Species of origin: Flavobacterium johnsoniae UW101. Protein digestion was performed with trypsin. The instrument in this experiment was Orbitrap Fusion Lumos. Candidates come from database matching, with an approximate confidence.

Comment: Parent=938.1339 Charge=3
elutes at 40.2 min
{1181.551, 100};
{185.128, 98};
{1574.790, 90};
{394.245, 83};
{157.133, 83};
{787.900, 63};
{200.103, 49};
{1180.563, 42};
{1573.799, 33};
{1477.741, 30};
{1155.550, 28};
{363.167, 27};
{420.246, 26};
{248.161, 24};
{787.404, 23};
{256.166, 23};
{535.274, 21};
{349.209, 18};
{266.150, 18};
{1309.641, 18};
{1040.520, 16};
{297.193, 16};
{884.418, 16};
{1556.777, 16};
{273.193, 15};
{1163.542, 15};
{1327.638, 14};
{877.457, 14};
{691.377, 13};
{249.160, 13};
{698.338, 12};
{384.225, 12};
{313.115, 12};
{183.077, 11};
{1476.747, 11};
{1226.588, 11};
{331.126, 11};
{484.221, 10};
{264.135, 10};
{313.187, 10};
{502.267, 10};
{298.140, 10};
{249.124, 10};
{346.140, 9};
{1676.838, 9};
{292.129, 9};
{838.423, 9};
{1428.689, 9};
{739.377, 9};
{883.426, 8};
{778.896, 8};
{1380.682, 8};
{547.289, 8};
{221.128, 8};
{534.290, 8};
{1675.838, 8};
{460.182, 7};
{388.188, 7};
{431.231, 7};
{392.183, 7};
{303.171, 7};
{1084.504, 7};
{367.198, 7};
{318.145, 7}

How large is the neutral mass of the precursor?
Computed: 2811.380 Da. Method: (m/z − 1.00728) × 3.

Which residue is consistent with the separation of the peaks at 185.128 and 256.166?
The observed gap, 71.038, agrees with the residue mass of alanine (A), 71.037.

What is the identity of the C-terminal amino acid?
K, lysine.

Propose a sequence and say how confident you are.
1) ALAQYLDNTFTPPAKPAEWYN(deam)ATTK (confidence 0.98)

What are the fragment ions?
1181.55 = y10, 185.13 = b2, 1574.79 = y14, 394.25 = int(PPAK), 157.13 = a2, 787.90 = y14^2, 200.10 = int(AQ), 1477.74 = y13, 363.17 = int(AQY), 420.25 = y4, 248.16 = y2, 256.17 = b3, 535.27 = y5, 349.21 = y3, 266.15 = int(PPA), 1309.64 = y11, 297.19 = int(PAK), 884.42 = y7, 1556.78 = y14-H2O, 1163.54 = y10-H2O, 698.34 = y6, 384.23 = b4, 313.12 = int(DNT-H2O), 331.13 = int(DNT), 484.22 = int(PAEW), 264.14 = int(QY-CO), 313.19 = int(LAQ), 298.14 = int(PAE), 249.12 = int(TF), 1676.84 = y15+i, 292.13 = int(QY), 838.42 = y15^2, 739.38 = y13^2, 778.90 = y14-H2O^2, 1380.68 = y12, 547.29 = b5, 221.13 = int(TF-CO), 1675.84 = y15, 392.18 = int(YLD), 1084.50 = y9, 367.20 = b4-NH3